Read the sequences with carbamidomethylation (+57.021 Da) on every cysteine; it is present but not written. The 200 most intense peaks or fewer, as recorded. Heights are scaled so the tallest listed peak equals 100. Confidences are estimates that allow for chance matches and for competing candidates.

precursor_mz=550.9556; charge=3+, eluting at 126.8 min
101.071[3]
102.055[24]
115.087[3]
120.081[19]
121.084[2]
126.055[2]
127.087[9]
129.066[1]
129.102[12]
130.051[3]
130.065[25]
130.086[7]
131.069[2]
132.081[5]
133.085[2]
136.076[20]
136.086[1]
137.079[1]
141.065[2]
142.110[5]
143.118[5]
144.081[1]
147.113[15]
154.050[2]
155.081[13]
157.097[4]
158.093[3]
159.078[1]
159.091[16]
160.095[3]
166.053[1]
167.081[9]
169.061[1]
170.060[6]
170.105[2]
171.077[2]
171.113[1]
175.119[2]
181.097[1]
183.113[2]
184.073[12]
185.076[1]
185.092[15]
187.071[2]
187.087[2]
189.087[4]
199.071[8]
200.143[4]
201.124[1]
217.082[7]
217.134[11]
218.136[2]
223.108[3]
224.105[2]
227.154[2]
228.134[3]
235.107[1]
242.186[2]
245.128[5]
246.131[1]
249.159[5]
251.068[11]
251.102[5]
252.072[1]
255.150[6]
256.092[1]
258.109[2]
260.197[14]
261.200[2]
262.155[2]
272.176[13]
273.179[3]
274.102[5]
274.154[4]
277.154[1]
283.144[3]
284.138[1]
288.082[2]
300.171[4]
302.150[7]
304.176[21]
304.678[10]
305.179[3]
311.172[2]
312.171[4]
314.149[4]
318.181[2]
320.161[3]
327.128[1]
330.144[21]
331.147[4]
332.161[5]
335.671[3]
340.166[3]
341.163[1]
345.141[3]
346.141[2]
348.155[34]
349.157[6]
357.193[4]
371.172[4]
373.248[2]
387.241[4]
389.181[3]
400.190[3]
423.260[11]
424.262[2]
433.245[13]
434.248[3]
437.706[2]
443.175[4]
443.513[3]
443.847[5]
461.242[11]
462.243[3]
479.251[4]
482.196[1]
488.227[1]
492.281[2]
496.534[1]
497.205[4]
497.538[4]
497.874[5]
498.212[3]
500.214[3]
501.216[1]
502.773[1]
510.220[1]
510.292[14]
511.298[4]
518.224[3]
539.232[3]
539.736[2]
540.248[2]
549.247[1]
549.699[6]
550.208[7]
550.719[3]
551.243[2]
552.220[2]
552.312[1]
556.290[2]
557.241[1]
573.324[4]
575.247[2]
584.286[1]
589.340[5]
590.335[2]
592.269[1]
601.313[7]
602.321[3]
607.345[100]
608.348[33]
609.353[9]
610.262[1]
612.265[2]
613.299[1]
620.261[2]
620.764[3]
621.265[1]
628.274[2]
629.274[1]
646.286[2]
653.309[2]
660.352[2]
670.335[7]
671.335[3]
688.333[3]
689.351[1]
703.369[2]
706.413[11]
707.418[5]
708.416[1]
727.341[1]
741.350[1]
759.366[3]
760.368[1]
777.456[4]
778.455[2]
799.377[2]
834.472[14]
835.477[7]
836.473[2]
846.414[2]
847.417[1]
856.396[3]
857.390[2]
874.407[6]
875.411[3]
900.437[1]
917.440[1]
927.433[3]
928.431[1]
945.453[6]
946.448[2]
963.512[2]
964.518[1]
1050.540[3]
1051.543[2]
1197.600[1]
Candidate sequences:
  WLGPFSEGAVPSYLK, probability 0.99
Mass error: -0.2 ppm
Share of listed intensity explained: 70%
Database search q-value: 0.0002
Protein: Chlorophyll a-b binding protein, chloroplastic (D9Q98_002614, A0A9D4YZI8)
Measured neutral mass: 1649.845 Da
Residues whose order the peaks leave open: W1-L2, P4-F5
Assignments: 101.07: int. GA-28, 102.06: imm(E), 120.08: imm(F), 121.08: imm(F) 13C, 127.09: int. GP-28, 129.07: int. GA, 129.10: y(1)-18, 130.09: y(1)-17, 136.08: imm(Y), 137.08: imm(Y) 13C, 143.12: int. LG-28, 147.11: y(1), 155.08: int. GP, 157.10: int. PS-28, 159.08: int. EG-28, 159.09: imm(W), 160.10: imm(W) 13C, 167.08: int. PS-18, 169.06: int. EG-18, 171.11: int. LG, 185.09: int. PS, 187.07: int. EG, 189.09: int. SE-28, 199.07: int. SE-18, 217.08: int. SE, 217.13: int. PF-28, 218.14: int. PF-28 13C, 223.11: int. SY-28, 228.13: int. GAV, 235.11: int. FS, 242.19: y(2)-18, 245.13: int. PF, 246.13: int. PF 13C, 249.16: int. YL-28, 251.10: int. SY, 256.09: int. SEG-18, 258.11: int. EGA, 260.20: y(2), 261.20: y(2) 13C, 272.18: a(2), 273.18: a(2) 13C, 274.10: int. SEG, 277.15: int. YL, 300.17: b(2), 302.15: int. GPF, 304.18: y(5)^2, 304.68: y(5)^2 13C, 305.18: y(5)^2 13C2, 314.15: int. PFS-18, 330.14: int. PSY-18, 331.15: int. PSY-18 13C, 332.16: int. PFS, 345.14: int. SEGA, 348.16: int. PSY, 349.16: int. PSY 13C, 357.19: b(3), 389.18: int. GPFS, 423.26: y(3), 424.26: y(3) 13C, 461.24: int. PSYL, 462.24: int. PSYL 13C, 492.28: y(4)-18, 510.29: y(4), 511.30: y(4) 13C, 518.22: int. PFSEG, 601.31: b(5), 602.32: b(5) 13C, 607.35: y(5), 608.35: y(5) 13C, 609.35: y(5) 13C2, 670.34: b(6)-18, 671.34: b(6)-18 13C, 706.41: y(6), 707.42: y(6) 13C, 708.42: y(6) 13C2, 777.46: y(7), 778.46: y(7) 13C, 799.38: b(7)-18, 834.47: y(8), 835.48: y(8) 13C, 836.47: y(8) 13C2, 846.41: a(8), 847.42: a(8) 13C, 856.40: b(8)-18, 874.41: b(8), 875.41: b(8) 13C, 927.43: b(9)-18, 928.43: b(9)-18 13C, 945.45: b(9), 946.45: b(9) 13C, 963.51: y(9), 964.52: y(9) 13C, 1050.54: y(10), 1051.54: y(10) 13C

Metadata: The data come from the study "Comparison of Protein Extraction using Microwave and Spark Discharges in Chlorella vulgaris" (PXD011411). Organism: Chlorella vulgaris. Experimental condition: material: whole cells; treatment: spark discharge; extract: pellet; time: directly processed. Protease for the digest: trypsin. Measured on Q Exactive (HCD).